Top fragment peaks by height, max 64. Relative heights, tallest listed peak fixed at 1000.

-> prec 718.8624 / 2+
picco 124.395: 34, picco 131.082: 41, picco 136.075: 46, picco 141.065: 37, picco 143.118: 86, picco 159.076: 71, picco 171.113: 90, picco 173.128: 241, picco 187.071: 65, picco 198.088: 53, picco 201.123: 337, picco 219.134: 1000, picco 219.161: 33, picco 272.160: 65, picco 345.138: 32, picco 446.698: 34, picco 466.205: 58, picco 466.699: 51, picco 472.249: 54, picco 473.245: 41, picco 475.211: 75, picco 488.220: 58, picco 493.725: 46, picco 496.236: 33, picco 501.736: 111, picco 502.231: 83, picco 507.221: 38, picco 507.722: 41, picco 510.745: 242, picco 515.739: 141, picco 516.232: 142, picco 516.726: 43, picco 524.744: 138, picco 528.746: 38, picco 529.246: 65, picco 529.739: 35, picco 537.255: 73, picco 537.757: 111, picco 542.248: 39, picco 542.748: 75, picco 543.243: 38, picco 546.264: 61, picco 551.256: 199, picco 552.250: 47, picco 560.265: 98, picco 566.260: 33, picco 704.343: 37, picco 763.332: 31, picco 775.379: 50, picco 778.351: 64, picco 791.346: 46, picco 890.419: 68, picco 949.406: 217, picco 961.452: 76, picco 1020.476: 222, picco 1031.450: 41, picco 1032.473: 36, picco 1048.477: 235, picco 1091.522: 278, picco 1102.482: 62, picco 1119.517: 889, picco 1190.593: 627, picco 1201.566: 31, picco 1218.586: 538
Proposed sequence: GTGENYRGNVAVTV
Posterior probability: 0.99
Chemical formula: C60H97N19O22; Monoisotopic mass: 1435.7056 Da; Precursor error: +3.3 ppm; Explained intensity: 71%; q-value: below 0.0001; Protein match: Plasminogen (PLG, P00747); Residues: 278-291; Organism: Homo sapiens; Observed mass: 1435.710 Da; Stretches of unproven order: G1-T2, G3-E4, N5-R7, G8-N9, T13-V14
Annotated peaks: 219.134 y2 | 159.076 b2 | 345.138 b4 | 778.351 b7 | 949.406 b9 | 475.211 b9²⁺ | 1048.477 b10 | 524.744 b10²⁺ | 1119.517 b11 | 560.265 b11²⁺ | 1218.586 b12 | 201.123 y2-H2O | 141.065 b2-H2O | 198.088 b3-H2O | 466.205 b9-H2O²⁺ | 466.699 b9-NH3²⁺ | 1031.450 b10-NH3 | 515.739 b10-H2O²⁺ | 516.232 b10-NH3²⁺ | 1102.482 b11-NH3 | 551.256 b11-H2O²⁺ | 1201.566 b12-NH3 | 131.082 a2 | 1091.522 a11 | 1190.593 a12 | 143.118 internal VA-CO | 171.113 internal VA | 187.071 internal GE | 272.160 internal AVT | 136.075 imm. Y

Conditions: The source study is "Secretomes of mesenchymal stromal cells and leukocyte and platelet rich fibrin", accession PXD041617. Taxon: Homo sapiens. Conditions of this sample: material: L-PRF conditioned medium; extract: conditioned medium, 3 kDa ultrafiltration. Peptides were produced with trypsin as the protease. MS/MS on LTQ Orbitrap Elite, fragmentation by HCD.